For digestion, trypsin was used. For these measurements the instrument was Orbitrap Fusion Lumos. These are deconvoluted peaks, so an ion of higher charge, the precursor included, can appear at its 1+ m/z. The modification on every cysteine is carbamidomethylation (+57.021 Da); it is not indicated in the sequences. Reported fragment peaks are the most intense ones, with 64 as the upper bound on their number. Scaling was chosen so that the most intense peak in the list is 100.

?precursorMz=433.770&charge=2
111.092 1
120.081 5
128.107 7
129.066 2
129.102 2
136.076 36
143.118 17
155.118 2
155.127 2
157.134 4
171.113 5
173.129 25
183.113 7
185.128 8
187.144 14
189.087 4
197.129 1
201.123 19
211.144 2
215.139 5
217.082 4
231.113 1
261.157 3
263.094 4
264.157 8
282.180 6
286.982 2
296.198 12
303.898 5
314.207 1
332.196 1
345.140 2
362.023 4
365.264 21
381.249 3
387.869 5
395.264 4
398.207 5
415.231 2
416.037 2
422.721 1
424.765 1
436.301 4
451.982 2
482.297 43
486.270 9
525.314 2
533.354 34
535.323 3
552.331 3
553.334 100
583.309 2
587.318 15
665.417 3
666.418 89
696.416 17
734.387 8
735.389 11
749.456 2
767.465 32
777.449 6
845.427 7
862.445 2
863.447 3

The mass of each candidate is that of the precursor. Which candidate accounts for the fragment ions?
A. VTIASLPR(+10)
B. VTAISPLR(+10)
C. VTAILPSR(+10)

Choose A, VTIASLPR(+10).

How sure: 0.99
Labelled peaks: 185.128 y1, 282.180 y2, 395.264 y3, 482.297 y4, 553.334 y5, 666.418 y6, 767.465 y7, 201.123 b2, 314.207 b3, 535.323 y5-H2O, 749.456 y7-H2O, 183.113 b2-H2O, 296.198 b3-H2O, 173.129 a2, 424.765 p-H2O^2, 187.144 internal TI-CO, 197.129 internal TI-H2O, 211.144 internal LP, 215.139 internal TI